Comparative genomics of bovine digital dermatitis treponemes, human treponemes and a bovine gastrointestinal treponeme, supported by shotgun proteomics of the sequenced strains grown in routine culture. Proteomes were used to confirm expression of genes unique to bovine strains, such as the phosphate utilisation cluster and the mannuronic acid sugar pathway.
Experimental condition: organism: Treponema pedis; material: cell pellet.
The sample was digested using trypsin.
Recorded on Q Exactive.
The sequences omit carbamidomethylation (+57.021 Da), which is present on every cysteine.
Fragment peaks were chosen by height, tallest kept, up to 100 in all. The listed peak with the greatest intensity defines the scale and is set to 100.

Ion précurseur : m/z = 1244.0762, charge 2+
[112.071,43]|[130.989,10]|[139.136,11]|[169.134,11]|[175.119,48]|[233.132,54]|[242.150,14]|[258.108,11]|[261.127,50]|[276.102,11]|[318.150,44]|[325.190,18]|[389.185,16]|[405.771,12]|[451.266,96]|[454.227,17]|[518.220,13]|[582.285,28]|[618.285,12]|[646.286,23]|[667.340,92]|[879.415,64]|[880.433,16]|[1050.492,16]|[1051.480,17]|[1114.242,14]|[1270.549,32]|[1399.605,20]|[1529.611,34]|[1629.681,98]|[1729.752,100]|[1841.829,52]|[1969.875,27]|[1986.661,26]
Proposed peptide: M(+15.99)IGAEGAIVTEEGYGNPDTDYIR (firm, 99%)
Modifications: oxidation on M1; Calculated mass: 2486.1271 Da; Precursor mass error: +4.3 ppm; Explained intensity: 71%; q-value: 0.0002; Protein match: Glycine reductase complex proprotein (TPE_0063, S6A2E9); Order not shown by the fragments: M1-I2, G6-A7, I8-V9, T10-E11, G13-Y14, G15-N16, P17-D18, T19-D20, Y21-I22
Fragment matches: 175.12 y1 | 233.13 a2 | 242.15 internal IGA | 258.11 internal GAE | 261.13 b2 | 318.15 b3 | 389.19 b4 | 451.27 y3 | 454.23 b5-CH4SO | 518.22 b5 | 582.29 b7-CH4SO | 646.29 b7 | 667.34 y5 | 879.42 y7 | 1050.49 y9 | 1270.55 y11 | 1399.61 y12 | 1629.68 y14 | 1841.83 y16 | 1969.88 y18